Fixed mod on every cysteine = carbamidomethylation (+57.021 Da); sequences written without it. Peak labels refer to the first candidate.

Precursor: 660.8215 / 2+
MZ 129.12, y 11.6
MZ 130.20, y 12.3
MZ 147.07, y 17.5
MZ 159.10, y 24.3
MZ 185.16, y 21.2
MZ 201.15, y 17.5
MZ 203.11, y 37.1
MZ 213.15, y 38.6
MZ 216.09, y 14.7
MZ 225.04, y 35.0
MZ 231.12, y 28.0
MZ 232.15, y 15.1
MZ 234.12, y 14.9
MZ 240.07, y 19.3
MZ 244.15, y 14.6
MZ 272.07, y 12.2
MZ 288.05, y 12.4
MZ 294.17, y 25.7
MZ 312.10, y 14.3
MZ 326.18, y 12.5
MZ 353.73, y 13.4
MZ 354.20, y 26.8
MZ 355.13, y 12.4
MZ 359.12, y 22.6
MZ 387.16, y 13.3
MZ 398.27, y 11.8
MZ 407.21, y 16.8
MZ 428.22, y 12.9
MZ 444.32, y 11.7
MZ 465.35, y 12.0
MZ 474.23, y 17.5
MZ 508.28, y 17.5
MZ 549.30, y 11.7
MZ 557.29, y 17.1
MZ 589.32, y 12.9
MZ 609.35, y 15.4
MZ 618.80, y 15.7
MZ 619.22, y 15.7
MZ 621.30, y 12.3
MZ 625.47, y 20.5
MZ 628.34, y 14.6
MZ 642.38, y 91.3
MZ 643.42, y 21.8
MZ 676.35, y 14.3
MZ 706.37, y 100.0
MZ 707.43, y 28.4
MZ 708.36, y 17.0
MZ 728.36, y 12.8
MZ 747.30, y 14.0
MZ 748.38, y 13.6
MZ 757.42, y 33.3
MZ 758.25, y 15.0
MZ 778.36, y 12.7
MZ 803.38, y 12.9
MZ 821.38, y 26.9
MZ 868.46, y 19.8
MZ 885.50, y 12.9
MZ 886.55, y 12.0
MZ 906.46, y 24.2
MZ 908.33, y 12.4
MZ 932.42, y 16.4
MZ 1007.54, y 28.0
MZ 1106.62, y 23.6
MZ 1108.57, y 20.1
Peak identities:
ion	m/z
y1-H2O	129.12
y1	147.07
b2-H2O	225.04
y2	294.17
y6++	353.73
b3-H2O	354.20
y3	407.21
y4	508.28
y5	609.35
y6	706.37
y6 13C	707.43
y7-H2O	803.38
y7	821.38
y8-NH3	932.42
Leading candidate: (+42.01)-VTEQDPTTLM(+15.99)K
Probability: 0.99
Also possible: nothing close
Mods: acetylation on the N-terminus and oxidation on M10; Formula: C55H93N13O22S; Error: +0.4 ppm; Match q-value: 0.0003

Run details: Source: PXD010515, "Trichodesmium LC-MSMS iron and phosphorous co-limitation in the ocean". Source species: Trichodesmium erythraeum IMS101. Conditions of this sample: strain: IMS101. Digested with trypsin. Mass spectrometer: Orbitrap Fusion. Fragments were measured at unit resolution, so match them within 0.5 m/z.